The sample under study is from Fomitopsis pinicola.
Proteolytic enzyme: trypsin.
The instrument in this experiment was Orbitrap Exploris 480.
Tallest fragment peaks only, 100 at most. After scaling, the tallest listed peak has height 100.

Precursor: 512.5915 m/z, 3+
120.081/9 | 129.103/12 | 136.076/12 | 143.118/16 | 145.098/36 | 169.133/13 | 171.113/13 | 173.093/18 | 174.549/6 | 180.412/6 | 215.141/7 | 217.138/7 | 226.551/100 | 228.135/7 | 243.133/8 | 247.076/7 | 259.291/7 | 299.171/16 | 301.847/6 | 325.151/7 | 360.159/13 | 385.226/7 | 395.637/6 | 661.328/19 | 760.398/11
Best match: TALMDMLVFETHK
Certainty: 0.90
Mods: none
Formula: C68H110N16O20S2
Error: +0.2 ppm
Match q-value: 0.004
Order not fixed by the main ion series: T1-A2, L3-L7, F9-E10, T11-K13
Marked peaks: 145.10 (a2), 661.33 (y5), 173.09 (b2), 360.16 (internal-LMD), 129.10 (y1-18), 760.40 (y6), 120.08 (Imm-F), 385.23 (y3)